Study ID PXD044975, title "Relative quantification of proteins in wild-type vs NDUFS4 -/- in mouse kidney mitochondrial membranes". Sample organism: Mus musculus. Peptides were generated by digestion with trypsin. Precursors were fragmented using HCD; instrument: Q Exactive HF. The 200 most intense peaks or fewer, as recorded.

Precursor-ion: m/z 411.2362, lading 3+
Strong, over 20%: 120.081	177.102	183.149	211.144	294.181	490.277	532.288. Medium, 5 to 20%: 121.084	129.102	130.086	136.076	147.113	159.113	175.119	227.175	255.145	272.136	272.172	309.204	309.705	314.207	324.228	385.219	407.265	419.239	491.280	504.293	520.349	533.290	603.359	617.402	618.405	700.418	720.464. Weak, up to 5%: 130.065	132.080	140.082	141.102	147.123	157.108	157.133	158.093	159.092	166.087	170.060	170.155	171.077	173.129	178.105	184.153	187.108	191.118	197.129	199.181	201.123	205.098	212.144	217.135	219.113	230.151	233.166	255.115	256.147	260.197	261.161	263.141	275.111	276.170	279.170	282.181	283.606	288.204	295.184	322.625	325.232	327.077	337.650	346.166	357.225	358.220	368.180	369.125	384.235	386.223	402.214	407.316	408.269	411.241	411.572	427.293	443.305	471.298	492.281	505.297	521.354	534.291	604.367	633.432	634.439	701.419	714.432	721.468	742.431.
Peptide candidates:
- RDIFPIAFPR (99%)
Modifications: none | Elemental formula: C59H90N16O13 | Cleavages seen: 8 of 9 | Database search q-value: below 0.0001 | Precursor neutral mass: 1230.687 Da | Termini: one end was not made by the enzyme | Order taken from the database: R1-D2
Matched peaks: 175.119 -> y1; 272.172 -> y2; 419.239 -> y3; 490.277 -> y4; 603.359 -> y5; 700.418 -> y6; 272.136 -> b2; 385.219 -> b3; 532.288 -> b4; 742.431 -> b6; 157.108 -> y1-H2O; 158.093 -> y1-NH3; 255.145 -> y2-NH3; 402.214 -> y3-NH3; 357.225 -> a3; 504.293 -> a4; 714.432 -> a6; 183.149 -> PI-CO internal; 191.118 -> AF-CO internal; 211.144 -> PI internal; 219.113 -> AF internal; 233.166 -> IF-CO internal; 261.161 -> IF internal; 282.181 -> PIA internal; 471.298 -> IFPI internal; 120.081 -> F immonium; 121.084 -> F immonium isotope; 184.153 -> PI-CO internal isotope; 256.147 -> y2-NH3 isotope; 386.223 -> b3 isotope; 491.280 -> y4 isotope; 492.281 -> y4 2nd isotope; 505.297 -> a4 isotope; 533.290 -> b4 isotope; 534.291 -> b4 2nd isotope; 604.367 -> y5 isotope; 701.419 -> y6 isotope